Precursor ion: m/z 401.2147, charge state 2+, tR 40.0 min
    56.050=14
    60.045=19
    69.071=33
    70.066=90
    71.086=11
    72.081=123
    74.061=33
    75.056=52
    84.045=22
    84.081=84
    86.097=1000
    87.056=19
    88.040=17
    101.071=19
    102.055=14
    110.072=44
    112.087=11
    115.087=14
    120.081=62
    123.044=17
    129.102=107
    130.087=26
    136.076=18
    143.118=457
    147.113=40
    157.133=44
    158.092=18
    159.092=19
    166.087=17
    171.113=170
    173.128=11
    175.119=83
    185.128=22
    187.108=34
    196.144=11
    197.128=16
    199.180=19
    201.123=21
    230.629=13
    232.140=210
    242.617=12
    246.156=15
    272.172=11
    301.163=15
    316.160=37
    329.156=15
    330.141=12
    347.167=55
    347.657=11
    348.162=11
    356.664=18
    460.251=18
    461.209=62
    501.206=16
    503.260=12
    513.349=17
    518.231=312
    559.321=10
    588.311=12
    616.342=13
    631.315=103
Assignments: imm. L/I at 86.097; imm. N at 87.056; imm. D at 88.040; imm. R-NH3 at 112.087; a2 at 143.118; y1-NH3 at 158.092; b2 at 171.113; y1 at 175.119; y2 at 232.140; y6²⁺ at 316.160; y3-H2O at 329.156; y3-NH3 at 330.141; y3 at 347.167; y4 at 461.209; y5-NH3 at 501.206; y5 at 518.231; y6 at 631.315
Peptide: GIIGNDGR
Match probability: 99%
Modified residues: none
Elemental formula: C32H56N12O12
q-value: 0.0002
Order not fixed by the main ion series: G1-I2

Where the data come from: The study's record names Homo sapiens and Mus musculus. Proteins were cut into peptides with trypsin. Acquisition instrument: Q Exactive.